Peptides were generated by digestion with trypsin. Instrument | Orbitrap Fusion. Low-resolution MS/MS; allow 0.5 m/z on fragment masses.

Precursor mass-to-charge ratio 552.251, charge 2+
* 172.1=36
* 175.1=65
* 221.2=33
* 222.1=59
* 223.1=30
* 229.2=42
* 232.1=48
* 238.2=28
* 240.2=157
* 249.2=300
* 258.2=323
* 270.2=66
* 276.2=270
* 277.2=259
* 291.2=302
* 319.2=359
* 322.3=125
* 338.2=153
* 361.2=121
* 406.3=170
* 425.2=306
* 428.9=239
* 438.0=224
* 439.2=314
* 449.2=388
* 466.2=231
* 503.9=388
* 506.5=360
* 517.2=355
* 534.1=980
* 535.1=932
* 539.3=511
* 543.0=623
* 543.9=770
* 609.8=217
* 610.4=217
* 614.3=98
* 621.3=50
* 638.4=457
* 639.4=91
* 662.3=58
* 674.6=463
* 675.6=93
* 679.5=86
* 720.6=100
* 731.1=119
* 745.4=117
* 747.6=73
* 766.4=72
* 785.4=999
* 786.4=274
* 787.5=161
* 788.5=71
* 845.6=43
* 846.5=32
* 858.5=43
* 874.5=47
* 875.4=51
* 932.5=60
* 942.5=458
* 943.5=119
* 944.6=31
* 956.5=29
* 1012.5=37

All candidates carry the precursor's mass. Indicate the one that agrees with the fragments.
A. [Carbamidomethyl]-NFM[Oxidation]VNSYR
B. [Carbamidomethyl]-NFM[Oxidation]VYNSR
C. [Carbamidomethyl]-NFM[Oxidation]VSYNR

Candidate A, [Carbamidomethyl]-NFM[Oxidation]VNSYR.

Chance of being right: 0.85
Matched peaks:
175.1: y1
338.2: y2
425.2: y3
539.3: y4
270.2: y4^2
638.4: y5
785.4: y6
932.5: y7
172.1: b1
319.2: b2
466.2: b3
766.4: b6
621.3: y5-17
449.2: b3-17
662.3: b5-17
291.2: a2
543.0: parent-18^2
639.4: y5 isotope
786.4: y6 isotope